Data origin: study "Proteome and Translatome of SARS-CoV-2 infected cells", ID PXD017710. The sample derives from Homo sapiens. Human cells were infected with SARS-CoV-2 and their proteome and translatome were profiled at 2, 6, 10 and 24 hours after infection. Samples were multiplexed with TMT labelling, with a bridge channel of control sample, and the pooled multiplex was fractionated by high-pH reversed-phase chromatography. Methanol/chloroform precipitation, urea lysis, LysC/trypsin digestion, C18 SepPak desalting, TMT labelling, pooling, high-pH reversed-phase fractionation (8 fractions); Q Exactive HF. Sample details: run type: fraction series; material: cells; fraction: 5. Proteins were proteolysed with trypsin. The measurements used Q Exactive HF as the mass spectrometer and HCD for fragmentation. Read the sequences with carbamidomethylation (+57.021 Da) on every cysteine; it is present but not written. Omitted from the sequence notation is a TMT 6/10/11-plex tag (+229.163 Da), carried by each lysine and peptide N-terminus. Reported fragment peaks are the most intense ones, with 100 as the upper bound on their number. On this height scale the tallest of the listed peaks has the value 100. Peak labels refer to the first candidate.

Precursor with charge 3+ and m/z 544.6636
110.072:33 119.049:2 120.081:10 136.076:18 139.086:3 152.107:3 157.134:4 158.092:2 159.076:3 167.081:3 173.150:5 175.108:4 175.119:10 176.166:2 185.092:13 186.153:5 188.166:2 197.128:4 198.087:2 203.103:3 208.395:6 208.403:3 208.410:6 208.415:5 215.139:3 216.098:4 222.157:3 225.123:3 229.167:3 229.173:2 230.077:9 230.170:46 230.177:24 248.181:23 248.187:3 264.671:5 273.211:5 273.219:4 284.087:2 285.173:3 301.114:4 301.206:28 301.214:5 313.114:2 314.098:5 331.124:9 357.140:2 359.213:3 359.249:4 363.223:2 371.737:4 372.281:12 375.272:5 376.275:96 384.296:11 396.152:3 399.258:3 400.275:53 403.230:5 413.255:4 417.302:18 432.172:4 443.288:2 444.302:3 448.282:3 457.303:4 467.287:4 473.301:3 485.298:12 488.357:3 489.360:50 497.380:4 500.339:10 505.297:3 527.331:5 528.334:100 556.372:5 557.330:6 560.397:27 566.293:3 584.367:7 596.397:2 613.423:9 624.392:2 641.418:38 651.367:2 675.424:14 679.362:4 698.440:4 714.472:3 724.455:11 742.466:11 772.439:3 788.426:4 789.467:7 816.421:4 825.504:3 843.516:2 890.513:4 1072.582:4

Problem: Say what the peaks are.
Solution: internal-TT-CO at 175.11, internal-TT-H2O at 185.09, internal-LT-H2O at 197.13, internal-TN-H2O at 198.09, internal-TT at 203.10, internal-LT at 215.14, internal-TN at 216.10, internal-ND at 230.08, cleaved tag at 230.17, a1+ at 273.21, internal-NDA at 301.11, b1+ at 301.21, internal-TND-H2O at 313.11, internal-TND at 331.12, y1-NH3+ at 359.25, a2+ at 372.28, y1+ at 376.28, b2+ at 400.28, internal-TTND at 432.17, y2+ at 489.36, a3+ at 500.34, b3+ at 528.33, y3+ at 560.40, a4+ at 613.42, b4-NH3+ at 624.39, b4+ at 641.42, y4+ at 675.42, a5+ at 714.47, b5-H2O+ at 724.46, b5+ at 742.47, y5-NH3+ at 772.44, y5+ at 789.47, b6-H2O+ at 825.50, b6+ at 843.52, y6+ at 890.51, b8+ at 1072.58

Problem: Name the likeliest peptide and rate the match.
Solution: AVQLTTNDAIK
Confidence in the match: 0.99